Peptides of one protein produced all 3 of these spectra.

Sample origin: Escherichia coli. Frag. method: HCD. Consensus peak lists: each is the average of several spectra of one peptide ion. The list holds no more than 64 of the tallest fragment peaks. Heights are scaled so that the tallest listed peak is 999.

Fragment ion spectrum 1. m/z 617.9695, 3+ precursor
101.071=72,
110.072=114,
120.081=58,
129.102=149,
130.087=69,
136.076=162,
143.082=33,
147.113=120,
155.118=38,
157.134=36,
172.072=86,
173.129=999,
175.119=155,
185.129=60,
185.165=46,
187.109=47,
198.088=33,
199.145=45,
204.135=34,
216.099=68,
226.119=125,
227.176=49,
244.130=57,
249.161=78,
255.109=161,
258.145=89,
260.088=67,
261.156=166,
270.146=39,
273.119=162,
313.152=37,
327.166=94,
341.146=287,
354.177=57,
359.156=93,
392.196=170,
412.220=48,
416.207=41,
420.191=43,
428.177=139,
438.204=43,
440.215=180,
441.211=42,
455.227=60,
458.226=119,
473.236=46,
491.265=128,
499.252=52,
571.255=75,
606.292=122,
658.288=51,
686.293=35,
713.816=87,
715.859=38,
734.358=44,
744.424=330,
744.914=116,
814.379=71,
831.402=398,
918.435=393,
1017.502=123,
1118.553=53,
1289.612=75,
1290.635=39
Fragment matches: 147.113: y1 +K | 261.156: y2 +N | 392.196: y3 +M | 491.265: y4 +V | 606.292: y5 +D | 831.402: y7 +PQ | 416.207: y7++ | 918.435: y8 +S | 1017.502: y9 +V | 1289.612: y12 +GNT | 734.358: b7 | 1118.553: b11 | 129.102: y1-H2O | 130.087: y1-NH3 | 244.130: y2-NH3 | 814.379: y7-NH3 | 255.109: internal GNT-H2O | 258.145: internal SIG | 273.119: internal GNT | 313.152: internal SPQ | 341.146: internal PQD | 412.220: internal VSPQ | 428.177: internal SPQD | 440.215: internal PQDV | 571.255: internal PQDVM | 101.071: immonium Q | 441.211: internal PQDV M+1 | 1290.635: y12 M+1
ID: M(ox)SKSIGNTVSPQDVMNK
Match confidence: very high

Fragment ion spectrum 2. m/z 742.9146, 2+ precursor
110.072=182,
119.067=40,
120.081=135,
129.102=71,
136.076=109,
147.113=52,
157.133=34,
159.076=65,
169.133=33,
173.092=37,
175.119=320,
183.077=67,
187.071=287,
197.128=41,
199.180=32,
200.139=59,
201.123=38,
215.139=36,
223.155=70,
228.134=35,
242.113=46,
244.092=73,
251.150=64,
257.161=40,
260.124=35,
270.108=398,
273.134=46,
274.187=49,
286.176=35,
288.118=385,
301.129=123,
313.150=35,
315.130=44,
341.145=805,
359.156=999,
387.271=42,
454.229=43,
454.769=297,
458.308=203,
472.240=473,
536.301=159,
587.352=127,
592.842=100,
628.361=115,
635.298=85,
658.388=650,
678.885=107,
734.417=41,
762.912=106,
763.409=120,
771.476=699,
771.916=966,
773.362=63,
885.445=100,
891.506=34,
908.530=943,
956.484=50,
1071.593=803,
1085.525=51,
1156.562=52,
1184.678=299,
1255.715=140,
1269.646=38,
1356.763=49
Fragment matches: 175.119: y1 +R | 274.187: y2 +V | 387.271: y3 +L | 458.308: y4 +A | 587.352: y5 +E | 658.388: y6 +A | 771.476: y7 +I | 908.530: y8 +H | 454.769: y8++ | 1071.593: y9 +Y | 536.301: y9++ | 1184.678: y10 +L | 592.842: y10++ | 1255.715: y11 +A | 628.361: y11++ | 1356.763: y12 +T | 678.885: y12++ | 257.161: y2-NH3 | 891.506: y8-NH3 | 173.092: internal TA | 223.155: internal HI-CO | 251.150: internal HI | 273.134: internal YH-CO | 286.176: internal TAL | 301.129: internal YH | 110.072: immonium H | 136.076: immonium Y
ID: QTALYHIAEALVR
Match confidence: very high

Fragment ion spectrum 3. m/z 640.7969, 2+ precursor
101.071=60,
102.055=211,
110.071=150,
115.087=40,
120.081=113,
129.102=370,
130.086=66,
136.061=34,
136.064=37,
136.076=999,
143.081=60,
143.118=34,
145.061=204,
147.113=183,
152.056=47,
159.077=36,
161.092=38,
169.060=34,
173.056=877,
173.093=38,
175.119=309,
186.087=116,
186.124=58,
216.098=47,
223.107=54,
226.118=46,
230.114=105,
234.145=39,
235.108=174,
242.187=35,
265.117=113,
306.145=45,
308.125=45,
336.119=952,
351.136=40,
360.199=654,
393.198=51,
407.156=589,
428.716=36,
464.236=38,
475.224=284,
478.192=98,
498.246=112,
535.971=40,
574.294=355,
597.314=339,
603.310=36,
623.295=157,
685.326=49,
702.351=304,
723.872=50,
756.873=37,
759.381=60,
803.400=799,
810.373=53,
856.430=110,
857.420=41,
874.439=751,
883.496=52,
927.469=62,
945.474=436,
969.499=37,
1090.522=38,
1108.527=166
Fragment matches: 175.119: y1 +R | 360.199: y3 +GQ | 475.224: y4 +D | 574.294: y5 +V | 702.351: y6 +Q | 803.400: y7 +T | 874.439: y8 +A | 945.474: y9 +A | 1108.527: y10 +Y | 173.056: b1 +(carb)-E | 336.119: b2 +Y | 407.156: b3 +A | 478.192: b4 +A | 685.326: y6-NH3 | 393.198: y7-H2O++ | 856.430: y8-H2O | 428.716: y8-H2O++ | 927.469: y9-H2O | 464.236: y9-H2O++ | 1090.522: y10-H2O | 145.061: a1 | 308.125: a2 | 115.087: internal AA-CO | 143.081: internal AA | 173.093: internal AT | 186.087: internal GQ | 230.114: internal TQ | 235.108: internal YA | 306.145: internal YAA | 101.071: immonium Q | 102.055: immonium E | 136.076: immonium Y | 857.420: y8-H2O M+1
ID: (carb)-EYAATQVDGQR
Match confidence: very high

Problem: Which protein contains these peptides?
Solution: Isoleucine--tRNA ligase (ileS, P00956).

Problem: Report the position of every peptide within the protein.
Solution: EYAATQVDGQR (128-138), MSKSIGNTVSPQDVMNK (603-619), QTALYHIAEALVR (749-761).

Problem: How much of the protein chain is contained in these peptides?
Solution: Of 938 residues, they cover 41 (4%).